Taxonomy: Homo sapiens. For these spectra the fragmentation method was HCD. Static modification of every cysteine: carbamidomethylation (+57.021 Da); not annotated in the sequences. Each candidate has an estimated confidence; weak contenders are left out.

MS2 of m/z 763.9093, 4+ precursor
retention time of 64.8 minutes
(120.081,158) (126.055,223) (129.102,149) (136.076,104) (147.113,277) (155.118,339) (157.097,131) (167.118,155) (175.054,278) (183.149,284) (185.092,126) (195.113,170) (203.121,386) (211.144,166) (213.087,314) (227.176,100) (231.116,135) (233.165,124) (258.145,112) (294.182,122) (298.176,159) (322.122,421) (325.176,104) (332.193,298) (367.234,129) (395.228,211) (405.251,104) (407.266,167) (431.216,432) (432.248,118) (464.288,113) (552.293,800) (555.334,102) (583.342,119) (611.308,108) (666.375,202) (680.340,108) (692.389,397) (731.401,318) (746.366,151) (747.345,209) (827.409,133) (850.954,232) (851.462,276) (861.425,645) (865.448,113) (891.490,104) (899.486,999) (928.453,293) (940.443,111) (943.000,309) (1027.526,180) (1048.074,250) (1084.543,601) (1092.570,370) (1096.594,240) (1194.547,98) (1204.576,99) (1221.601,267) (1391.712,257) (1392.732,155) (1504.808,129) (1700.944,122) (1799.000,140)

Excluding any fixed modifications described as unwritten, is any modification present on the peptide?
No modifications to list.

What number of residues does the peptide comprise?
Peptide length = 28 residues.

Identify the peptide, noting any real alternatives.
{"RFTFPDPPPLSPPVLGLHGVTFGYQGQK": "99%"}

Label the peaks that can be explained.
{"immonium F": 120.081, "y1-H2O": 129.102, "immonium Y": 136.076, "y1": 147.113, "GV internal": 157.097, "PP-CO internal": 167.118, "PL-CO internal": 183.149, "SP internal": 185.092, "PP internal": 195.113, "PL internal": 211.144, "PD internal": 213.087, "y2-NH3": 258.145, "PPV internal": 294.182, "PLS internal": 298.176, "b5²⁺": 325.176, "y3": 332.193, "PVLG internal": 367.234, "PPLS internal": 395.228, "PPPL internal": 405.251, "PPVL internal": 407.266, "b7²⁺": 431.216, "PPVLG internal": 464.288, "b4": 552.293, "y11²⁺": 611.308, "y6": 680.340, "y21³⁺": 731.401, "b6-H2O": 746.366, "b6-NH3": 747.345, "y7": 827.409, "y16²⁺": 850.954, "b16-NH3²⁺": 851.462, "b7": 861.425, "y17²⁺": 899.486, "y8": 928.453, "y18²⁺": 943.000, "y9": 1027.526, "y20²⁺": 1048.074, "y10": 1084.543, "y21²⁺": 1096.594, "y11-NH3": 1204.576, "y11": 1221.601, "y13": 1391.712, "y14": 1504.808}